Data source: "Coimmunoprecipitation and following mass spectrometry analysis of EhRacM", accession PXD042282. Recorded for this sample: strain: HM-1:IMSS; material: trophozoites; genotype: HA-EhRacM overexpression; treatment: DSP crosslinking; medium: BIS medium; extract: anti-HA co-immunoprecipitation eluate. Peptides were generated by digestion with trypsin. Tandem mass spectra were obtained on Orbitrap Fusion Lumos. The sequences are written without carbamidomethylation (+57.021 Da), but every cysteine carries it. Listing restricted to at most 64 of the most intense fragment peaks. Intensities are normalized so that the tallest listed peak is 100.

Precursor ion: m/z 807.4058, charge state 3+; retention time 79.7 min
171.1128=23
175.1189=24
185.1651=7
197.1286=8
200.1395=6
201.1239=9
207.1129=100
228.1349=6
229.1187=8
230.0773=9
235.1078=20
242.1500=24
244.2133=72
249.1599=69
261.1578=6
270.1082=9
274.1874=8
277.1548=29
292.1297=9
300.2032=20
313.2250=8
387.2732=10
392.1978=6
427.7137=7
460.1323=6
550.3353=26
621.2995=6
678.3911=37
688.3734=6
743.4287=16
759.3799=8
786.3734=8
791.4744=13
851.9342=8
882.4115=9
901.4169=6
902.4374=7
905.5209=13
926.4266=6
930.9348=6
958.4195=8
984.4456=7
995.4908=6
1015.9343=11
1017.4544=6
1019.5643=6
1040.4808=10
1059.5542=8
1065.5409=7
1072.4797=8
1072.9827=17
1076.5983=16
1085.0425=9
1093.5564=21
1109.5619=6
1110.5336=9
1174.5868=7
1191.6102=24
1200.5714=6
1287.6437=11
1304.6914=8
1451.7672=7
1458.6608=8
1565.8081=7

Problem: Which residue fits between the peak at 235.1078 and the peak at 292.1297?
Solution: Between the peaks lies a gap of 57.0219, matching glycine (G), for which the residue mass is 57.0215.

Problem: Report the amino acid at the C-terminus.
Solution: Arginine, written R.

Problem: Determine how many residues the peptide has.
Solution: Residues: 21.

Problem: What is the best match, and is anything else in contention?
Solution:
1. SFGPDITHNFLDGNNLQYIVR: 99%

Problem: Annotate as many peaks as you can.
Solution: 175.1189 y(1)+ | 200.1395 internal-NL-CO | 201.1239 internal-DI-CO | 207.1129 a(2)+ | 228.1349 internal-NL | 229.1187 internal-DI | 235.1078 b(2)+ | 242.1500 internal-LQ | 249.1599 internal-YI-CO | 261.1578 internal-FL | 270.1082 internal-GPD | 274.1874 y(2)+ | 277.1548 internal-YI | 292.1297 b(3)+ | 387.2732 y(3)+ | 550.3353 y(4)+ | 678.3911 y(5)+ | 791.4744 y(6)+ | 851.9342 y(14)++ | 905.5209 y(7)+ | 1019.5643 y(8)+ | 1059.5542 y(9)-NH3+ | 1085.0425 y(19)-NH3++ | 1093.5564 y(19)++ | 1174.5868 y(10)-NH3+ | 1191.6102 y(10)+ | 1304.6914 y(11)+ | 1451.7672 y(12)+ | 1565.8081 y(13)+

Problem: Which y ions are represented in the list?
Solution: y1, y2, y3, y4, y5, y6, y7, y8, y10, y11, y12, y13, y14 and y19.

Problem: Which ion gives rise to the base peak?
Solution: Assignment for m/z 207.1129: a(2)+, i.e. the first 2 residues (SF), charge 1+, minus CO.